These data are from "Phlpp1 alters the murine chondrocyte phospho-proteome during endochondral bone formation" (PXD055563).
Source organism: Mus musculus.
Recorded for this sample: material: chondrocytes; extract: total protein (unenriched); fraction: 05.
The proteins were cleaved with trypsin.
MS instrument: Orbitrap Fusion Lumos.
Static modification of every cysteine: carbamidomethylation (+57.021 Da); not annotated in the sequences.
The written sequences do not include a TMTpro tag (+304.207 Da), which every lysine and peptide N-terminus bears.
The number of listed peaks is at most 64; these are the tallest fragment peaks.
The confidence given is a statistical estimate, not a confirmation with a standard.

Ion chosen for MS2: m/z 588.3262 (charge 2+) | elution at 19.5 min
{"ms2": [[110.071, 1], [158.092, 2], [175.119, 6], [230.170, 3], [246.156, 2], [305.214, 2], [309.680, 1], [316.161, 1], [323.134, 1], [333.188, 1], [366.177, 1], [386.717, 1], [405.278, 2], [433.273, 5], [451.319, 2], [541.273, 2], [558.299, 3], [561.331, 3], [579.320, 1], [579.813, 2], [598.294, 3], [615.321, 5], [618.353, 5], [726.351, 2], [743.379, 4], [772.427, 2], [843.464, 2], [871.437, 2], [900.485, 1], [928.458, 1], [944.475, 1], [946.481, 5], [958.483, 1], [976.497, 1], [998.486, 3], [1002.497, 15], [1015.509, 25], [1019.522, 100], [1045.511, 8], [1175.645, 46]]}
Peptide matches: {"QQGPGAGTR": "99%"}
Mods: only the fixed ones
Monoisotopic mass: 1174.6379 Da
Precursor error: -0.1 ppm
Protein match: TAF6-like RNA polymerase II p300/CBP-associated factor-associated factor 65 kDa subunit 6L (Taf6l, Q8R2K4)
Location: 530-538
Order not shown by the fragments: P4-G5
Ion assignments:
175.119 → y1
333.188 → y3
558.299 → y6
615.321 → y7
743.379 → y8
433.273 → b1
561.331 → b2
618.353 → b3
772.427 → b5
843.464 → b6
900.485 → b7
158.092 → y1-17
316.161 → y3-17
541.273 → y6-17
598.294 → y7-17
726.351 → y8-17
405.278 → a1
579.320 → parent-18(2+)
579.813 → parent-17(2+)
1175.645 → parent
305.214 → whole tag